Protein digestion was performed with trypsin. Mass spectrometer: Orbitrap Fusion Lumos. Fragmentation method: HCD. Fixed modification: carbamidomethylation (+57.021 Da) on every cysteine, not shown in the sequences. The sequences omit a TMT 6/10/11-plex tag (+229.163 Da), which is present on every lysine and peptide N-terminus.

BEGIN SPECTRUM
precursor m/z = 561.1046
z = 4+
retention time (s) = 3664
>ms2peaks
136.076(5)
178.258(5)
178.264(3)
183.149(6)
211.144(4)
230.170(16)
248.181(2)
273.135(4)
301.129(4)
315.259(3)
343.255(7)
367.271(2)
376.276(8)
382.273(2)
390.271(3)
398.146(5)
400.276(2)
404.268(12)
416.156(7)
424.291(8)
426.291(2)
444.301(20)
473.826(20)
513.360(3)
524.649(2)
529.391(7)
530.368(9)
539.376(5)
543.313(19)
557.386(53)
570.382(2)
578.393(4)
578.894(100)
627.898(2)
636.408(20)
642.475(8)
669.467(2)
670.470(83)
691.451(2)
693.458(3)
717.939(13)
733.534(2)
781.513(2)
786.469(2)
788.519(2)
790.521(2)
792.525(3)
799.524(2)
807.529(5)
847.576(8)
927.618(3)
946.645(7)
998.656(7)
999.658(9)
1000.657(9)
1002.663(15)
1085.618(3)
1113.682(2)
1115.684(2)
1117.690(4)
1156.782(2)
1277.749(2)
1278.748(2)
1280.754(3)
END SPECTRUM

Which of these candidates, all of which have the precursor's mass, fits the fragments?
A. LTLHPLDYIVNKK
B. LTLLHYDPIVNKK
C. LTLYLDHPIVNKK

The peptide is LTLLHYDPIVNKK (B).

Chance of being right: 99%
Peak labels: 376.276 = y1; 733.534 = y2; 367.271 = y2++; 847.576 = y3; 424.291 = y3++; 946.645 = y4; 473.826 = y4++; 530.368 = y5++; 1156.782 = y6; 578.894 = y6++; 636.408 = y7++; 717.939 = y8++; 786.469 = y9++; 524.649 = y9+++; 343.255 = b1; 444.301 = b2; 557.386 = b3; 670.470 = b4; 807.529 = b5; 404.268 = b5++; 1085.618 = b7; 543.313 = b7++; 570.382 = y6-NH3++; 627.898 = y7-NH3++; 426.291 = b2-H2O; 539.376 = b3-H2O; 1277.749 = b9-H2O; 315.259 = a1; 529.391 = a3; 642.475 = a4; 183.149 = int(PI-CO); 211.144 = int(PI); 273.135 = int(HY-CO); 301.129 = int(HY); 416.156 = int(HYD); 781.513 = int(PIVNK); 136.076 = immonium Y; 230.170 = tag ion; 1278.748 = b9-H2O M+1